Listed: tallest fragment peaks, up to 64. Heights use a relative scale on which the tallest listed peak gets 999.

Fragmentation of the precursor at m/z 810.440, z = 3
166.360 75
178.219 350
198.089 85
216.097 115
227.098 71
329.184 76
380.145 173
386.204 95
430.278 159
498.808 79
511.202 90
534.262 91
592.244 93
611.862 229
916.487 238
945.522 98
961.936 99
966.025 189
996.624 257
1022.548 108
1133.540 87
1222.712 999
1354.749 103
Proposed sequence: GINTLVTYDMVPEPKIIDAALR 90%
Intensity explained: 71% | Protein's organism: Homo sapiens
Identified fragments: 430.278: y(4); 996.624: y(9); 498.808: y(9)++; 1222.712: y(11); 611.862: y(11)++; 916.487: y(16)++; 966.025: y(17)++; 1022.548: y(18)++; 386.204: b(4); 198.089: int. NT-H2O; 216.097: int. NT; 329.184: int. INT; 380.145: int. TYD

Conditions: Sample origin: Homo sapiens. Recorded for this sample: material: retinal pigment epithelium, organelle-enriched fraction; clinical group: no AMD (Minnesota Grading System stage 1). The proteins were cleaved with trypsin. The instrument in this experiment was Orbitrap Fusion Lumos.